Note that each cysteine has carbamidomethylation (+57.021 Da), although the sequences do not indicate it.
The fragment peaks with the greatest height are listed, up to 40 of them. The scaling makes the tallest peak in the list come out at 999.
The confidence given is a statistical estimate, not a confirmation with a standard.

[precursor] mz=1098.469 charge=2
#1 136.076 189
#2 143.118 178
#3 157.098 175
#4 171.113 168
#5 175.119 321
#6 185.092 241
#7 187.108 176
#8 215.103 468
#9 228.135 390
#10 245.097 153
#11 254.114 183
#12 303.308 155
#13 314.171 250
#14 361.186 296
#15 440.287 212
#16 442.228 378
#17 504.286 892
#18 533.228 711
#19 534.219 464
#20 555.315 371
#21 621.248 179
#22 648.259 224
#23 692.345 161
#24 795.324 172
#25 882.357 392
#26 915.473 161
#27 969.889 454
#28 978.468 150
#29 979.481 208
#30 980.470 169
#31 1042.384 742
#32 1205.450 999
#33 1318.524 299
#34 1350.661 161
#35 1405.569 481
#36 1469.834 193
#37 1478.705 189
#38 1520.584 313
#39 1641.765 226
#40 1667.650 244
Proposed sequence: GLSPSSFDSLYCSFDGDADR
Probability correct: 99%
Modified residues: only the fixed ones | Chemical formula: C93H134N24O36S | Explained intensity: 61% | Backbone bonds with an ion: 15 of 19 | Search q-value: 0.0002
Peaks accounted for:
- Imm-Y, 136.076
- a2, 143.118
- internal SP-CO, 157.098
- b2, 171.113
- y1, 175.119
- internal SP, 185.092
- y3, 361.186
- b5, 442.228
- y5, 533.228
- internal PSSFD, 534.219
- internal PSSFDS, 621.248
- y6, 648.259
- y7, 795.324
- y8, 882.357
- y17++, 969.889
- y9, 1042.384
- y10, 1205.450
- y11, 1318.524
- y12, 1405.569
- y13, 1520.584
- y14, 1667.650

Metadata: Digestion protease: trypsin. The technique used to fragment the peptides was HCD.